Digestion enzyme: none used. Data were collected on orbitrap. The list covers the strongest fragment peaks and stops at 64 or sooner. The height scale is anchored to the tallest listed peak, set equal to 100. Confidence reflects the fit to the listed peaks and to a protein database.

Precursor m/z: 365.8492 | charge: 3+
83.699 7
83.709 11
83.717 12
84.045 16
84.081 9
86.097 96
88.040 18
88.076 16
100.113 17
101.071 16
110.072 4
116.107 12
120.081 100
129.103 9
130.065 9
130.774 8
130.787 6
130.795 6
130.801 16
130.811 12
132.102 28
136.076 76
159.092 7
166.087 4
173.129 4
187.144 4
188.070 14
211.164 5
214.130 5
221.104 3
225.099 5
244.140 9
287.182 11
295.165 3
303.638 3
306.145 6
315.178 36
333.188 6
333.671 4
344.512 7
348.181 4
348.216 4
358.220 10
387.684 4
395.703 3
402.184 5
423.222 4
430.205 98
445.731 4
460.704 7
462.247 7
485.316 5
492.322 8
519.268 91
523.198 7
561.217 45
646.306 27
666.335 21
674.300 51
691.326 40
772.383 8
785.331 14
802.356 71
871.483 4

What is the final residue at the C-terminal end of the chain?
W, that is, tryptophan.

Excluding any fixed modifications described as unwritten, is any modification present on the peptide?
No, nothing to report.

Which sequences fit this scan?
1) RSADFGRTW [99%]

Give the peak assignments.
88.040 is immonium D | 120.081 is immonium F | 159.092 is immonium W | 244.140 is b2 | 287.182 is a3 | 306.145 is y2 | 315.178 is b3 | 333.671 is y5²⁺ | 395.703 is b7²⁺ | 430.205 is b4 | 462.247 is y3 | 519.268 is y4 | 666.335 is y5 | 772.383 is b7-H2O

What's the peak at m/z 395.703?
m/z 395.703 = b7²⁺; the first 7 residues (RSADFGR), charge 2+.

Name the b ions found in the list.
b2, b3, b4 and b7.

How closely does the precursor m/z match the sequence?
theoretical_mz=365.8492; error=0.0 ppm.

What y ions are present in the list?
y2, y3, y4 and y5.